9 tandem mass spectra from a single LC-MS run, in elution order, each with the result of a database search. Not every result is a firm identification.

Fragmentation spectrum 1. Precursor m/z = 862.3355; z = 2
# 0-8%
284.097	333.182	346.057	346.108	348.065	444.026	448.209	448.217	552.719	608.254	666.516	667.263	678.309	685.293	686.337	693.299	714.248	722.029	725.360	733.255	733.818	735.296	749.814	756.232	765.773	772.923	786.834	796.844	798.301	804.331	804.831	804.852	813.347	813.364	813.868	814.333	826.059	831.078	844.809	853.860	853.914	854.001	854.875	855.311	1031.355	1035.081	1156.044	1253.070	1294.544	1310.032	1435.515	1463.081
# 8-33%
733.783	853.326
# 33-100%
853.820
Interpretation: QEPGGSHGS(+79.97)ETEDTGR
Confidence: fairly confident, 85%
Not ruled out: nothing close
Matched intensity: 67%; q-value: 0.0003; Residues the ladder does not order: P3-H7, G8-E10, T11-E12, D13-R16
Fragment matches: y4+ = 448.22; y6+ = 678.31; y14++ = 733.78; y15++ = 798.30; b7+ = 693.30; precursor-H3PO4++ = 813.35; precursor-H2O++ = 853.33; precursor-NH3++ = 853.82

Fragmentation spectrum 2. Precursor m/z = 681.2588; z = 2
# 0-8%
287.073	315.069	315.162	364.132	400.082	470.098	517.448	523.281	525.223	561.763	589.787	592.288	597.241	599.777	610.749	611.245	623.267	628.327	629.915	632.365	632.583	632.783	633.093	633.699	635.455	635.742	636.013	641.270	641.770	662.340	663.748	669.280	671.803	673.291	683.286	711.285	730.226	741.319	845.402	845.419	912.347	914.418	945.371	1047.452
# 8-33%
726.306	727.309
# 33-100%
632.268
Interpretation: AY(+79.97)SSFGGGRGS(+79.97)R
Confidence: fairly confident, 85%
Not ruled out: nothing close
Matched intensity: 49%; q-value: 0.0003; Residues the ladder does not order: A1-Y2, S3-F5, G7-R12
Fragment matches: y6+ = 669.28; y7+ = 726.31; y10+ = 1047.45; b2+ = 315.07; y7-H3PO4+ = 628.33; b9-H2O+ = 945.37; a2+ = 287.07; precursor-H3PO4++ = 632.27

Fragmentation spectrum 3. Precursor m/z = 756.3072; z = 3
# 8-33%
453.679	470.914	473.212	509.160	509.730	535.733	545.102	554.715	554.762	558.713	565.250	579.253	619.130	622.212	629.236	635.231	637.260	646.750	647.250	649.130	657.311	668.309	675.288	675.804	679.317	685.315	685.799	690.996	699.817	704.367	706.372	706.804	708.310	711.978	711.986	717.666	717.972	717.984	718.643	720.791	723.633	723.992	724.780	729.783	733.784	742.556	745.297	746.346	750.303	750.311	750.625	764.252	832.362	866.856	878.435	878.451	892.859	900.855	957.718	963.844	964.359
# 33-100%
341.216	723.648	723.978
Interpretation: GRGPS(+79.97)PEGSSS(+79.97)TESSPEHPPK
Confidence: doubtful, 25%
Not ruled out: GRGPS(+79.97)PEGS(+79.97)SSTESSPEHPPK - doubtful, 25%; GRGPS(+79.97)PEGSS(+79.97)STESSPEHPPK - doubtful, 20%
Too few site-determining ions to place the modification firmly.
Fragment matches (best match): y3+ = 341.22; y6+ = 704.37; y8+ = 878.44; y10++ = 554.76; y16++ = 866.86; b18++ = 963.84; y14-NH3++ = 745.30; b12-NH3++ = 622.21; precursor-H3PO4+++ = 723.65; precursor-H2O+++ = 750.30; precursor-NH3+++ = 750.63; precursor-H3PO4+++ isotope = 723.98

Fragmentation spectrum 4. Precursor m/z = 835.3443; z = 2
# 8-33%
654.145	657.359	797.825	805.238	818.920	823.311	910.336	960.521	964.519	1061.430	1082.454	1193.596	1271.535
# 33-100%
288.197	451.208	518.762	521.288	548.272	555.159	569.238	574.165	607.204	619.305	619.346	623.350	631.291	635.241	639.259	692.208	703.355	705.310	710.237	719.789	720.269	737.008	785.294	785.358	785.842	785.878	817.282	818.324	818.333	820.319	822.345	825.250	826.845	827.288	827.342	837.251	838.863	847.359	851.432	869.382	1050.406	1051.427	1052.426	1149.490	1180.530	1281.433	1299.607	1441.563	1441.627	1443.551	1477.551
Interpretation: AGY(+79.97)GGSHISGY(+79.97)ATLR
Confidence: tentative, 60%
Not ruled out: AGY(+79.97)GGSHIS(+79.97)GYATLR - doubtful, 20%; AGY(+79.97)GGSHISGYAT(+79.97)LR - doubtful, 5%
Too few site-determining ions to place the modification firmly.
Fragment matches (best match): y7+ = 847.36; b7+ = 710.24; b8+ = 823.31; b9+ = 910.34; b12+ = 1281.43; b6-H2O+ = 555.16; b7-H2O+ = 692.21; b14-H2O+ = 1477.55; precursor-NH3++ = 826.85; precursor-NH3++ isotope = 827.34

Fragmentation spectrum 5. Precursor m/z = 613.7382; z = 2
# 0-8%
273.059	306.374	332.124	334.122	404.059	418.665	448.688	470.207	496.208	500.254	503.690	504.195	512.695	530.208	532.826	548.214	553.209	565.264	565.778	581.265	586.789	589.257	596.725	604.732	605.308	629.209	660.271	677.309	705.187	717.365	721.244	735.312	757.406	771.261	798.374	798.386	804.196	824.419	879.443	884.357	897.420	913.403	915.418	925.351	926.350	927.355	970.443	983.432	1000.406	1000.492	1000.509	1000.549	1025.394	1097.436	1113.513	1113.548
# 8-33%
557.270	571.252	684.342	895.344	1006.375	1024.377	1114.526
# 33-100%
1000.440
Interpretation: MAEC(+57.02)Y(+79.97)TMLK
Confidence: fairly confident, 90%
Not ruled out: nothing close
Matched intensity: 14%; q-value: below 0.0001; Residues the ladder does not order: Y5-K9
Fragment matches: y5+ = 735.31; y6+ = 895.34; y7+ = 1024.38; y7++ = 512.70; y8++ = 548.21; b3+ = 332.12; y7-H2O+ = 1006.38; y7-H2O++ = 503.69; precursor-H2O++ = 604.73

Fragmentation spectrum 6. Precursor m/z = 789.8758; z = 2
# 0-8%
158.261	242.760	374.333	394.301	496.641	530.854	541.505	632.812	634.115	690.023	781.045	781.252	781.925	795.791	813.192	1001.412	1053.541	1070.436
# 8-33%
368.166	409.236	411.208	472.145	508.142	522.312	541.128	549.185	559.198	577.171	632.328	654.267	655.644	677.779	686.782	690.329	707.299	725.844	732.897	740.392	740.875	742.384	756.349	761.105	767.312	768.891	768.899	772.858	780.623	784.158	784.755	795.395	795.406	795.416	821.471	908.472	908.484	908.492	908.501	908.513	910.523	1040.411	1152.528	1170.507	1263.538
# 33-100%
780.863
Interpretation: QADLY(+79.97)ISEGLHPR
Confidence: fairly confident, 90%
Not ruled out: nothing close
Matched intensity: 30%; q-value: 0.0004; Residues the ladder does not order: L4-Y5, S7-G9, H11-R13
Fragment matches: y3+ = 409.24; y4+ = 522.31; y7+ = 795.41; y8+ = 908.49; y10++ = 632.81; y11++ = 690.33; y12++ = 725.84; b10+ = 1170.51; b6-NH3+ = 767.31; b9-NH3+ = 1040.41; precursor-H3PO4++ = 740.88; precursor-H2O++ = 780.86

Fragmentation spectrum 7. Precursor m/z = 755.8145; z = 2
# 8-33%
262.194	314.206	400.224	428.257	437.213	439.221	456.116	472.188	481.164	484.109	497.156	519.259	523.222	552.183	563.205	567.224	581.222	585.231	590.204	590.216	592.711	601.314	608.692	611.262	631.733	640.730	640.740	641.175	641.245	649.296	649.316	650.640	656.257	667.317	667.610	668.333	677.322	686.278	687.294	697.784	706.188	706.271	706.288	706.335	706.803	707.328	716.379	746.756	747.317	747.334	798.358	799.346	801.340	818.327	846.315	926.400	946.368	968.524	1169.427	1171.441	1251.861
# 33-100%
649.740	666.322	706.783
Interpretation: VLEY(+79.97)EMTQFDR
Confidence: fairly confident, 90%
Not ruled out: nothing close
Matched intensity: 37%; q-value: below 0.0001; Residues the ladder does not order: E5-M6, F9-R11
Fragment matches: y3+ = 437.21; y5+ = 666.32; y7+ = 926.40; y8+ = 1169.43; y9++ = 649.74; y10++ = 706.29; b4+ = 585.23; b7+ = 946.37; y5-NH3+ = 649.30; y9-H2O++ = 640.74; b4-H2O+ = 567.22; a3+ = 314.21; y9-H2O++ isotope = 641.25; y10++ isotope = 706.78

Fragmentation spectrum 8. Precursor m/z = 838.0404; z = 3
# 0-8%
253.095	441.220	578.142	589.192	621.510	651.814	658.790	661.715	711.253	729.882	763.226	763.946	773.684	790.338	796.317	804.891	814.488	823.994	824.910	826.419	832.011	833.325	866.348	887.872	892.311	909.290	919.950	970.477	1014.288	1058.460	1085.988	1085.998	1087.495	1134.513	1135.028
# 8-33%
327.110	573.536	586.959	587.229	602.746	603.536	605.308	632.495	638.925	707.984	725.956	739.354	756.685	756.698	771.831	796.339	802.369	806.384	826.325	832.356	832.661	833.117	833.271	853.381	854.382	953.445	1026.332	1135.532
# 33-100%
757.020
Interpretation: DEPC(+57.02)SSTSRPALEEDVIY(+79.97)HVK
Confidence: fairly confident, 90%
Not ruled out: nothing close
Matched intensity: 16%; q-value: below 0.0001; Residues the ladder does not order: D1-E2, C4-S5, S6-S8, R9-E14, D15-V16, I17-K21
Fragment matches: y5+ = 739.35; y7+ = 953.45; y13++ = 824.91; y18++ = 1086.00; y19++ = 1134.51; y19+++ = 756.69; b5+ = 589.19; b14-NH3++ = 771.83; precursor-NH3+++ = 832.36

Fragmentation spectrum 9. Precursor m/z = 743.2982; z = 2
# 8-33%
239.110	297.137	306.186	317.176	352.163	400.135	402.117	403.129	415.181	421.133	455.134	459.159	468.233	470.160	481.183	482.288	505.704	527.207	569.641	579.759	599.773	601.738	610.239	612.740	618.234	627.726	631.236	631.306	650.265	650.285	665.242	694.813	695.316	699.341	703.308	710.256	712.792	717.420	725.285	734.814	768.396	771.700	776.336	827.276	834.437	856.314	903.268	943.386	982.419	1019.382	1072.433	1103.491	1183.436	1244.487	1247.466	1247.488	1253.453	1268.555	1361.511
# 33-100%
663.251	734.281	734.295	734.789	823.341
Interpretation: HTLDY(+79.97)IWY(+79.97)SK
Confidence: fairly confident, 90%
Not ruled out: nothing close
Matched intensity: 31%; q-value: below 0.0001; Residues the ladder does not order: H1-T2, L3-D4, W7-K10
Fragment matches: y4+ = 663.25; y5+ = 776.34; y6+ = 1019.38; y8+ = 1247.49; b2+ = 239.11; b5+ = 710.26; b6+ = 823.34; y3-H2O+ = 459.16; precursor-H2O++ = 734.30; precursor-NH3++ = 734.79

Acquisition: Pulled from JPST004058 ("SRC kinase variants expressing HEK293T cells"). Organism of origin: Homo sapiens. Conditions of this sample: strain: HEK293T; material: cell lysate; extract: TiO2 phosphopeptide enrichment. Protein cleavage by trypsin.